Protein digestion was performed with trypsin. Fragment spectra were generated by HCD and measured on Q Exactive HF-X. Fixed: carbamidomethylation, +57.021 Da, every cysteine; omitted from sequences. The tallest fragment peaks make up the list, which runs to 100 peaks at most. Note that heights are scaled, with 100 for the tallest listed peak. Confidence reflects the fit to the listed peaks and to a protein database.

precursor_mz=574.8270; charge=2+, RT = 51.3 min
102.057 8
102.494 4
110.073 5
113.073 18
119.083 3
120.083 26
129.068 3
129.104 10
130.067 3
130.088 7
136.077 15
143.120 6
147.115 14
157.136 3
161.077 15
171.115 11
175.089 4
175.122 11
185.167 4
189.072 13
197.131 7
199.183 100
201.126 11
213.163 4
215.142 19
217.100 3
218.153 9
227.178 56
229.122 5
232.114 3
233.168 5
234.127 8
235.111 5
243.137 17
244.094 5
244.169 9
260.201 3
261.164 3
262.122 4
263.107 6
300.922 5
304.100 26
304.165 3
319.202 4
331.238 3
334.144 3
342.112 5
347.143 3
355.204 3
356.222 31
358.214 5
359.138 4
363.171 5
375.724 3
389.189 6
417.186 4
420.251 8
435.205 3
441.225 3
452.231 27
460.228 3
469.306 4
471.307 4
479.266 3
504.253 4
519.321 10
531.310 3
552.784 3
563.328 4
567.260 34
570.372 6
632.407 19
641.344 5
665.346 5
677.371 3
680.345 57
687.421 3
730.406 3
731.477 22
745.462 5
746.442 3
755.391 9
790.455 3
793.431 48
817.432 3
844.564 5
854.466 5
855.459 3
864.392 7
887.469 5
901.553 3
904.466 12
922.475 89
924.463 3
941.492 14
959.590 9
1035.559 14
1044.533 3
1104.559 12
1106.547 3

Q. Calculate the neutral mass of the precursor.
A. 1147.639 Da, which is the difference m/z − 1.00728 multiplied by 2.

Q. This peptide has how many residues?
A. It has 9 residues.

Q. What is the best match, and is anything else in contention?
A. LLEIIDNYR
Conf.: 99%

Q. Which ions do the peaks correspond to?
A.
102.057,Imm-E
136.077,Imm-Y
175.122,y1
199.183,a2
201.126,int ID-CO
215.142,int LE-CO
227.178,b2
229.122,int ID
243.137,int LE
356.222,b3
435.205,y3-NH3
452.231,y3
469.306,b4
567.260,y4
680.345,y5
793.431,y6
904.466,y7-H2O
922.475,y7
1035.559,y8
Likely also present: GMDIVIVTTAK (2+), giving y1 147.115, b2 189.072, y2 218.153, b3 304.100, y3 319.202, b4 417.186, y4 420.251, y5 519.321, y6 632.407, y7 731.477, y8 844.564, y9 959.590